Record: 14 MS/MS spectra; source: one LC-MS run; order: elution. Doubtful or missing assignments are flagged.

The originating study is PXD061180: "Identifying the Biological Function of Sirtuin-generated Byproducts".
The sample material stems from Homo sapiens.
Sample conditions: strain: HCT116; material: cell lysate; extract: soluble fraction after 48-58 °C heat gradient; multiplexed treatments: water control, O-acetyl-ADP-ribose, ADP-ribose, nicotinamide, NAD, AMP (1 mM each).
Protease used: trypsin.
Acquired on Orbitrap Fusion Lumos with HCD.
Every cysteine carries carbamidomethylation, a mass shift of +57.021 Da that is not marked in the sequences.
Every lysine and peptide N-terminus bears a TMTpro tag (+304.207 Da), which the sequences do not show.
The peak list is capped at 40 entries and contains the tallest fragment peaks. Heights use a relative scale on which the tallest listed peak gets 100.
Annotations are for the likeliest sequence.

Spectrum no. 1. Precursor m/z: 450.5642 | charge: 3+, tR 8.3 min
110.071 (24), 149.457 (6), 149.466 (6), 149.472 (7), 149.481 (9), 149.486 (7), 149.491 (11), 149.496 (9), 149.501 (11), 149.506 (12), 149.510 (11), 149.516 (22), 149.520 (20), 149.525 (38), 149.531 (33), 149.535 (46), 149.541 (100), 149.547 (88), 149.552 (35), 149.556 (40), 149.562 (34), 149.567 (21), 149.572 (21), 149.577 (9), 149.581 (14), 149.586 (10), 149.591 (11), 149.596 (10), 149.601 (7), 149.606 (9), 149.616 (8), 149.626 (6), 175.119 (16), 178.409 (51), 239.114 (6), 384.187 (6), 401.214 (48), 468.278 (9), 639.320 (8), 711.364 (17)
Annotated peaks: 110.071 (imm H) | 175.119 (y1) | 384.187 (y3-17) | 401.214 (y3) | 468.278 (b1) | 639.320 (y5) | 711.364 (b3)
Possible sequences: {"YQDTHPER": "98%"}
Backbone bonds with an ion: 4 of 7
From protein: Mannose-1-phosphate guanylyltransferase regulatory subunit alpha (GMPPA, Q96IJ6)
Protein's organism: Homo sapiens

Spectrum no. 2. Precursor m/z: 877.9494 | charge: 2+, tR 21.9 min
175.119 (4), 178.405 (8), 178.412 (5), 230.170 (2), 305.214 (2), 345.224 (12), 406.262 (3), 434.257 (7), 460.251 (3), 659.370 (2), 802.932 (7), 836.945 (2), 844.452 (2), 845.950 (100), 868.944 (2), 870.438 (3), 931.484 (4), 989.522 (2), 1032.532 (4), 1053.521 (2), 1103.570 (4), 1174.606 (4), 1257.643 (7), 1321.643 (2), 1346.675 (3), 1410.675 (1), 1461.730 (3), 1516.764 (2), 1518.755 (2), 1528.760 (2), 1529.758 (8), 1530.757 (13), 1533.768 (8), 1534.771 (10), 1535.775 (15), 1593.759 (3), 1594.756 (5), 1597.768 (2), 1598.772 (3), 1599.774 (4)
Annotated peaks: 175.119 (y1) | 305.214 (cleaved tag) | 345.224 (y3) | 406.262 (a1) | 434.257 (b1) | 460.251 (y4) | 659.370 (b4-64) | 844.452 (y8) | 845.950 (prec-64^2) | 868.944 (prec-18^2) | 931.484 (y9) | 989.522 (b8-64) | 1032.532 (y10) | 1053.521 (b8) | 1103.570 (y11) | 1174.606 (y12) | 1257.643 (y13-64) | 1321.643 (y13) | 1346.675 (b11-64) | 1410.675 (b11)
Possible sequences: {"EM(+15.99)AATSAAIEDAVR": "99%"}
Backbone bonds with an ion: 10 of 13
From protein: Huntingtin-interacting protein 1-related protein (HIP1R, O75146)
Protein's organism: Homo sapiens

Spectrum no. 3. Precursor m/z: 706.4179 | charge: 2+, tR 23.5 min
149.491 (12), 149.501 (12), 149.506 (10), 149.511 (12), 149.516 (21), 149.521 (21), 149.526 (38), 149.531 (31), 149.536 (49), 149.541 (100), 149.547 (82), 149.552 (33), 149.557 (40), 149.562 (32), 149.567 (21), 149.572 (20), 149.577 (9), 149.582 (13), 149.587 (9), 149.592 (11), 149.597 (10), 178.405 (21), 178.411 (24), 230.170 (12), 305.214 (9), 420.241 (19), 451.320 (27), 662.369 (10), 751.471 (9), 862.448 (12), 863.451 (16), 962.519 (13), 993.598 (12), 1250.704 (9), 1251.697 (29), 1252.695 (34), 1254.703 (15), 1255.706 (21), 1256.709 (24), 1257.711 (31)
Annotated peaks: 305.214 (cleaved tag) | 420.241 (b1) | 451.320 (y1) | 662.369 (b3) | 862.448 (b5)
Possible sequences: {"DLEAEVK": "90%"}
Backbone bonds with an ion: 4 of 6
From protein: R3H domain-containing protein 1 (R3HDM1, Q15032)
Protein's organism: Homo sapiens

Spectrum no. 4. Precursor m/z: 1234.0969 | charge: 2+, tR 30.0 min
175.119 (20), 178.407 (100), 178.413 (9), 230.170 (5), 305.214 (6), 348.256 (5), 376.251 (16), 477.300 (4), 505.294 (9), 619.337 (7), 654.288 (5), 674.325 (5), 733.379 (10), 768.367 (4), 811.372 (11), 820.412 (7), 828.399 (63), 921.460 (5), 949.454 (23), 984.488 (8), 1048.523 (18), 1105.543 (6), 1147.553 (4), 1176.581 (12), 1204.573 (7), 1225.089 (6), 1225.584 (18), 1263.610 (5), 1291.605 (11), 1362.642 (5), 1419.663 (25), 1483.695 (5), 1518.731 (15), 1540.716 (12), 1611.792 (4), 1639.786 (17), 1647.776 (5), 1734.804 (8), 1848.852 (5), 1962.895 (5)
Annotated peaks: 175.119 (y1) | 305.214 (cleaved tag) | 348.256 (a1) | 376.251 (b1) | 477.300 (a2) | 505.294 (b2) | 619.337 (b3) | 654.288 (int(PGPTWD)) | 674.325 (y5) | 733.379 (b4) | 811.372 (y7-17) | 820.412 (b5) | 828.399 (y7) | 921.460 (a6) | 949.454 (b6) | 984.488 (y9) | 1048.523 (b7) | 1105.543 (b8) | 1147.553 (y10) | 1176.581 (b9) | 1204.573 (y11) | 1225.089 (prec-18^2) | 1225.584 (prec-17^2) | 1263.610 (b10) | 1291.605 (y12) | 1362.642 (y13) | 1419.663 (y14) | 1483.695 (b12) | 1518.731 (y15) | 1540.716 (b13) | 1611.792 (a14) | 1639.786 (b14) | 1647.776 (y16) | 1734.804 (y17) | 1848.852 (y18) | 1962.895 (y19)
Possible sequences: {"AENNSEVGASGYGVPGPTWDR": "99%"}
Backbone bonds with an ion: 16 of 20
From protein: ATP-dependent RNA helicase A (DHX9, Q08211)
Protein's organism: Homo sapiens

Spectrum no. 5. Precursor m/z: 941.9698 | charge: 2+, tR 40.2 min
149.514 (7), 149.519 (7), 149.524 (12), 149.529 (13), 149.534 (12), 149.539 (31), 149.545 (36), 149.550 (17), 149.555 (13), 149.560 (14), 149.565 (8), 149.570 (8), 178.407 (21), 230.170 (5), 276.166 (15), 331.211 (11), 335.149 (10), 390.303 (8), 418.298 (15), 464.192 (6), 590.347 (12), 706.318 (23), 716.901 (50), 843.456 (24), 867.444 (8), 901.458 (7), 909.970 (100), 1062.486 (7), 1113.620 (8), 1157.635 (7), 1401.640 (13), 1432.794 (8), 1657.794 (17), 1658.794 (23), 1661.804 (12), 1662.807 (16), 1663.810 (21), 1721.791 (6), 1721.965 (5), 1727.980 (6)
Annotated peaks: 335.149 (y2) | 390.303 (a1) | 418.298 (b1) | 464.192 (y3) | 706.318 (y5) | 909.970 (prec-64^2) | 1062.486 (y8) | 1113.620 (b7-64) | 1401.640 (y11-64)
Possible sequences: {"LM(+15.99)QQLQDLEECR": "90%"}
Backbone bonds with an ion: 5 of 11
From protein: Protein LZIC (LZIC, Q8WZA0)
Protein's organism: Homo sapiens

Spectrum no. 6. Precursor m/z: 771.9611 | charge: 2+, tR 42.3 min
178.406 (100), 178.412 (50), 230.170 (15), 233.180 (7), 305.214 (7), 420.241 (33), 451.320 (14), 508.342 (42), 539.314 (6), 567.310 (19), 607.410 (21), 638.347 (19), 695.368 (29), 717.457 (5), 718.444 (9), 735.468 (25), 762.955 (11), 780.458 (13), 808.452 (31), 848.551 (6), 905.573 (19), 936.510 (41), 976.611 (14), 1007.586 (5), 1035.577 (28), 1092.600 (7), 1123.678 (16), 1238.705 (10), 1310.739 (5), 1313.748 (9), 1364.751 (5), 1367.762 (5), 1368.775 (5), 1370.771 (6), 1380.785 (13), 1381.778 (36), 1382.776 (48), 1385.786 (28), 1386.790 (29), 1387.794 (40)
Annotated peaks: 305.214 (cleaved tag) | 420.241 (b1) | 451.320 (y1) | 508.342 (y2) | 539.314 (a2) | 567.310 (b2) | 607.410 (y3) | 638.347 (b3) | 695.368 (b4) | 717.457 (y4-18) | 718.444 (y4-17) | 735.468 (y4) | 762.955 (prec-18^2) | 780.458 (a5) | 808.452 (b5) | 848.551 (y5) | 905.573 (y6) | 936.510 (b6) | 976.611 (y7) | 1007.586 (a7) | 1035.577 (b7) | 1092.600 (b8) | 1123.678 (y8)
Possible sequences: {"DFAGIQVGK": "99%"}
Backbone bonds with an ion: 8 of 8
From protein: Specifically androgen-regulated gene protein (SARG, Q9BW04)
Protein's organism: Homo sapiens

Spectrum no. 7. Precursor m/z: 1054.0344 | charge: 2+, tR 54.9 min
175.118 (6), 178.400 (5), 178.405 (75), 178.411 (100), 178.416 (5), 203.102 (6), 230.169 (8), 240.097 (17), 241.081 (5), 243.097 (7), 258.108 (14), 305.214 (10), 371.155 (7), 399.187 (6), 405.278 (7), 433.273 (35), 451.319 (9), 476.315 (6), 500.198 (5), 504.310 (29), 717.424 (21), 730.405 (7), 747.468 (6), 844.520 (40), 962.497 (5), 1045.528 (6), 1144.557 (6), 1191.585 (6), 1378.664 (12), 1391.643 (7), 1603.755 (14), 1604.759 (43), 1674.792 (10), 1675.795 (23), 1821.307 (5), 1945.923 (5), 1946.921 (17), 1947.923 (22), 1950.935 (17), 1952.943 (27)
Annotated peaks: 175.118 (y1) | 305.214 (cleaved tag) | 405.278 (a1) | 433.273 (b1) | 476.315 (a2) | 504.310 (b2) | 717.424 (y6) | 730.405 (b4) | 1045.528 (prec-17^2) | 1191.585 (y10) | 1603.755 (y13) | 1674.792 (y14)
Possible sequences: {"QAPEWTEEDLSQLTR": "90%"}
Backbone bonds with an ion: 6 of 14
From protein: DnaJ homolog subfamily C member 1 (DNAJC1, Q96KC8)
Protein's organism: Homo sapiens

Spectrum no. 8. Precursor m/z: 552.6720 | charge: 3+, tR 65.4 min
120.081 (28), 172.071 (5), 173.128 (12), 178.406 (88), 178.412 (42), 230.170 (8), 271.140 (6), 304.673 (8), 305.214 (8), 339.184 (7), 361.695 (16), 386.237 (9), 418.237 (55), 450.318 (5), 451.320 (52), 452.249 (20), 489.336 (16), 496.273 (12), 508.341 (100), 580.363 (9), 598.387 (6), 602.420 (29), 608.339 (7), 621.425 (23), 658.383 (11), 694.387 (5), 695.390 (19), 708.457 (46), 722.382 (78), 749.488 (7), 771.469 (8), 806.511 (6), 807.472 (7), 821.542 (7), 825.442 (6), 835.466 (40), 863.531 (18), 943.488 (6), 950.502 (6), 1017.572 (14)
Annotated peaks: 172.071 (int(GN)) | 271.140 (int(VGN)) | 305.214 (cleaved tag) | 451.320 (y1) | 452.249 (b1) | 508.341 (y2) | 608.339 (b3) | 621.425 (y3) | 658.383 (b4-64) | 694.387 (a4) | 708.457 (y4) | 722.382 (b4) | 771.469 (b5-64) | 807.472 (a5) | 821.542 (y5) | 835.466 (b5) | 1017.572 (b7-18)
Possible sequences: {"M(+15.99)VGNLLSLGK": "99%"}
Backbone bonds with an ion: 8 of 9
From protein: F-box only protein 21 (FBXO21, O94952)
Protein's organism: Homo sapiens

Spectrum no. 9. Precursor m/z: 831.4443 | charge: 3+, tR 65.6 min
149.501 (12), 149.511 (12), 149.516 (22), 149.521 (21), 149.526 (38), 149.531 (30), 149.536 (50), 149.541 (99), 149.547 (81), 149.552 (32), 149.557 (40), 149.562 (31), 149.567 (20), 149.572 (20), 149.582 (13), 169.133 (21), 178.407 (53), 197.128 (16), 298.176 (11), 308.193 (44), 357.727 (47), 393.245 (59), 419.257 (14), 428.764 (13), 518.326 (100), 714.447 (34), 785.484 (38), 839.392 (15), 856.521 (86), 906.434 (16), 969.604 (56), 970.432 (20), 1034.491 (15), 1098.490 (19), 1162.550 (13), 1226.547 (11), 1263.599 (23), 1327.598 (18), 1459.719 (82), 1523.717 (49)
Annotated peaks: 298.176 (int(PVT)) | 419.257 (b1) | 518.326 (b2) | 714.447 (b4) | 785.484 (b5) | 839.392 (y7) | 856.521 (b6) | 906.434 (y8-64) | 969.604 (b7) | 970.432 (y8) | 1034.491 (y9-64) | 1098.490 (y9) | 1162.550 (y10-64) | 1226.547 (y10) | 1263.599 (y11-64) | 1327.598 (y11) | 1459.719 (y13-64) | 1523.717 (y13)
Possible sequences: {"NVPVAALPVTQQMTEM(+15.99)SISR": "98%"}
Backbone bonds with an ion: 11 of 19
From protein: AN1-type zinc finger protein 5 (ZFAND5, O76080)
Protein's organism: Homo sapiens

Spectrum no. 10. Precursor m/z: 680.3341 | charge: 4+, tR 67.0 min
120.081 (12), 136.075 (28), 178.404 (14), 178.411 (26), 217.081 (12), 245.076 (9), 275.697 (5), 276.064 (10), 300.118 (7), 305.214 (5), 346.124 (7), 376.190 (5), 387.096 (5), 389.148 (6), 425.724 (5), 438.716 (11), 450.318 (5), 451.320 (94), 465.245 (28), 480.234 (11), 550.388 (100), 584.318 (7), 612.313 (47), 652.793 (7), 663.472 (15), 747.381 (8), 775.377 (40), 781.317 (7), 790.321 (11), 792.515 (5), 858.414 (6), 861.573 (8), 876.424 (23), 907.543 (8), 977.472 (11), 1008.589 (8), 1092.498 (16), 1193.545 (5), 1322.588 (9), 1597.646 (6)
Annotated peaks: 120.081 (imm F) | 136.075 (imm Y) | 217.081 (int(TD)) | 245.076 (int(DE)) | 275.697 (y2^2) | 276.064 (int(CD)) | 305.214 (cleaved tag) | 346.124 (int(DTE)) | 389.148 (int(CDL)) | 451.320 (y1) | 465.245 (b1) | 550.388 (y2) | 584.318 (a2) | 612.313 (b2) | 663.472 (y3) | 747.381 (a3) | 775.377 (b3) | 792.515 (y4) | 858.414 (b4-18) | 876.424 (b4) | 907.543 (y5) | 977.472 (b5) | 1008.589 (y6) | 1092.498 (b6) | 1193.545 (b7) | 1322.588 (b8) | 1597.646 (b10)
Possible sequences: {"CFYTTDTECDLTDEIVK": "99%"}
Backbone bonds with an ion: 15 of 16
From protein: Tissue factor (F3, P13726)
Protein's organism: Homo sapiens

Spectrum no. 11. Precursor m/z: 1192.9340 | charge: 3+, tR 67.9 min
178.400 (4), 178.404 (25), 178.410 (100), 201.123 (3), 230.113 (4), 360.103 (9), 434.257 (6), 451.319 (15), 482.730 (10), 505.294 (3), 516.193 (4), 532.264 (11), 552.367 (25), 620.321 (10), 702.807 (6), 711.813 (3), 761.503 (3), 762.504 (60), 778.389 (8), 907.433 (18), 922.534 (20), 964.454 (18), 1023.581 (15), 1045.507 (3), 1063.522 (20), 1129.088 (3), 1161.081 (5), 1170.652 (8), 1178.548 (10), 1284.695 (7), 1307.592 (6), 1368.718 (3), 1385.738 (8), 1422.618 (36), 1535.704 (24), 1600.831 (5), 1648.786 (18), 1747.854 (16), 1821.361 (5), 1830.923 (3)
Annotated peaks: 201.123 (int(VT)) | 230.113 (int(TQ)) | 360.103 (int(DED)) | 434.257 (b1) | 451.319 (y1) | 505.294 (b2) | 552.367 (y2) | 620.321 (b3) | 762.504 (y4) | 778.389 (b5) | 907.433 (b6) | 922.534 (y5) | 964.454 (b7) | 1023.581 (y6) | 1045.507 (b8-18) | 1063.522 (b8) | 1170.652 (y7) | 1178.548 (b9) | 1284.695 (y8) | 1307.592 (b10) | 1368.718 (y9-17) | 1385.738 (y9) | 1422.618 (b11) | 1535.704 (b12) | 1600.831 (y11) | 1648.786 (b13) | 1747.854 (b14)
Possible sequences: {"EADGTEGVDEDIIVTQSQTNFTCPITK": "99%"}
Backbone bonds with an ion: 22 of 26
From protein: E3 SUMO-protein ligase NSE2 (NSMCE2, Q96MF7)
Protein's organism: Homo sapiens

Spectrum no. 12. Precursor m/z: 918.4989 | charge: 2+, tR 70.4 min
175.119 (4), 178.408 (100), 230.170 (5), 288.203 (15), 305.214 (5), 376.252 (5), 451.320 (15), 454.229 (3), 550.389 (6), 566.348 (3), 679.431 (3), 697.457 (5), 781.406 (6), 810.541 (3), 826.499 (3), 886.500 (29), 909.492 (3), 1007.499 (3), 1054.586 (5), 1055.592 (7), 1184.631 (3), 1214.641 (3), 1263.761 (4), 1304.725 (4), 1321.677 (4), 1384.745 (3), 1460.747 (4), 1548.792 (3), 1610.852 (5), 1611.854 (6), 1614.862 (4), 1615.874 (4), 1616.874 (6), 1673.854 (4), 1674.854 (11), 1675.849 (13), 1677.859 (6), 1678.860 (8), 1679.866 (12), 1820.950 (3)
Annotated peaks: 305.214 (cleaved tag) | 451.320 (y1) | 566.348 (y2) | 679.431 (y3) | 826.499 (y4) | 886.500 (prec-64^2) | 909.492 (prec-18^2) | 1214.641 (y8) | 1321.677 (b10-64) | 1384.745 (y10)
Possible sequences: {"M(+15.99)GIGMAEFLDK": "90%"}
Backbone bonds with an ion: 6 of 10
From protein: Squalene synthase (FDFT1, P37268)
Protein's organism: Homo sapiens

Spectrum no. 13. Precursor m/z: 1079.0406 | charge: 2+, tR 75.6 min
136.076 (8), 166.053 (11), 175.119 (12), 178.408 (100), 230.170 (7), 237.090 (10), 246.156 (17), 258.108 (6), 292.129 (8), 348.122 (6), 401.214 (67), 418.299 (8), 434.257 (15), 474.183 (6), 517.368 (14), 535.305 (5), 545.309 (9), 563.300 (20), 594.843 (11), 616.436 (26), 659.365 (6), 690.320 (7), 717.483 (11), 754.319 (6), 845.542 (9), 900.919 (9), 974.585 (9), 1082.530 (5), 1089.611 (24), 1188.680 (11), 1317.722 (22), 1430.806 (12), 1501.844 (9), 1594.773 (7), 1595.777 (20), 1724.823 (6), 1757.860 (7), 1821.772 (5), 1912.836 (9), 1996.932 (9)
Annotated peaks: 175.119 (y1) | 401.214 (y3) | 434.257 (b1) | 535.305 (a2) | 563.300 (b2) | 1594.773 (y14)
Possible sequences: {"EEPGTFSISFIEDPER": "90%"}
Backbone bonds with an ion: 4 of 15
From protein: Pleckstrin homology domain-containing family J member 1 (PLEKHJ1, Q9NW61)
Protein's organism: Homo sapiens

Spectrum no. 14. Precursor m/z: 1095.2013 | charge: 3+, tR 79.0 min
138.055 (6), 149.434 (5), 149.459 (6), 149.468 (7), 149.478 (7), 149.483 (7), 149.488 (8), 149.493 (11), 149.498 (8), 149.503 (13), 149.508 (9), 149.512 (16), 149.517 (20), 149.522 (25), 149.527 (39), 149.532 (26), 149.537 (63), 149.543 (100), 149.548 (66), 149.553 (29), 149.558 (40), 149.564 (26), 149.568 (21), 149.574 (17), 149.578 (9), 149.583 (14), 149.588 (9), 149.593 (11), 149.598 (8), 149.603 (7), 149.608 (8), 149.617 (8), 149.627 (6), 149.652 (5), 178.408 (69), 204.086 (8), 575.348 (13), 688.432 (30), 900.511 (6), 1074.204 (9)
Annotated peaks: 575.348 (b3) | 688.432 (b4) | 900.511 (b6)
Possible sequences: {"NGVLPDCLTDGSDVVSDLEHEEM(+15.99)K": "60%"}